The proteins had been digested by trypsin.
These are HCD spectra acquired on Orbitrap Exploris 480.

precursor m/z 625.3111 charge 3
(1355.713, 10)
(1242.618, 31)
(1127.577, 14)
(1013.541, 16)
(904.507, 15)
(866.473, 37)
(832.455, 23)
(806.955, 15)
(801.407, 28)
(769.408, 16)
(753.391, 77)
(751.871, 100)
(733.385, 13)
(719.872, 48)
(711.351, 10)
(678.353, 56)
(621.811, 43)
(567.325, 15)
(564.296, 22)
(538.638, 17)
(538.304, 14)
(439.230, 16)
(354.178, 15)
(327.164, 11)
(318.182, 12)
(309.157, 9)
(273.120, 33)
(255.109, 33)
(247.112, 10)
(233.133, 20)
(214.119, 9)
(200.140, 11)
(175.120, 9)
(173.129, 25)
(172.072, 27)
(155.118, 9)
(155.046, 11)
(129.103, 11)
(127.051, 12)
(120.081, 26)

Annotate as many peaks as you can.
175.120,y1
439.230,y3
567.325,y4
753.391,y6
866.473,y7
1013.541,y8
1127.577,y9
564.296,y9^2
1242.618,y10
621.811,y10^2
1355.713,y11
678.353,y11^2
751.871,y12^2
801.407,y13^2
172.072,b2
273.120,b3
719.872,y12-CH4SO^2
769.408,y13-CH4SO^2
155.046,b2-NH3
255.109,b3-H2O
354.178,b4-H2O
247.112,int VM[+15.9949]
318.182,int FLG
120.081,imm. F

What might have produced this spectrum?
GNTVM[+15.9949]IDNFLGEKYTR (confident, 99%)

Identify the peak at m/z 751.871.
m/z 751.871 corresponds to y12^2, i.e. the last 12 residues (MIDNFLGEKYTR), charge 2+.

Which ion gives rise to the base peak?
m/z 751.871: y12^2, the last 12 residues (MIDNFLGEKYTR), charge 2+.